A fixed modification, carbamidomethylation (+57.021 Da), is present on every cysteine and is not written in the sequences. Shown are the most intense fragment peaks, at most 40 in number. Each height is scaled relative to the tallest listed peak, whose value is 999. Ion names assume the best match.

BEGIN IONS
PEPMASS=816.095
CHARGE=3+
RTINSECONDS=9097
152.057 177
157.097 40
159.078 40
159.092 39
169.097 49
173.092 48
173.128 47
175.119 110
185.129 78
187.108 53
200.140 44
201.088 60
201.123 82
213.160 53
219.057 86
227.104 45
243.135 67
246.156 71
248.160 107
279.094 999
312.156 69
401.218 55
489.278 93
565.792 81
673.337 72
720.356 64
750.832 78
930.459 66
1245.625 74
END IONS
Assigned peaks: 175.119 = y1 +R | 246.156 = y2 +A | 565.792 = y11 2+ | 1245.625 = y12 +D | 201.123 = b2 +IS | 173.128 = a2
Proposed peptide: ISITKDETTIVDGAGEKAEIEAR 0.60 / none of these 0.40
Neutral mass: 2445.263 Da

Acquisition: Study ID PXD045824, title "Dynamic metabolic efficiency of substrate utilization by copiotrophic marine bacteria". Species in the dataset: Alteromonas macleodii and Ruegeria pomeroyi DSS-3. Sample conditions: strain: DSS-3; material: cells; medium: glucose + acetate. The proteins underwent trypsin digestion. Instrument used: Orbitrap Fusion.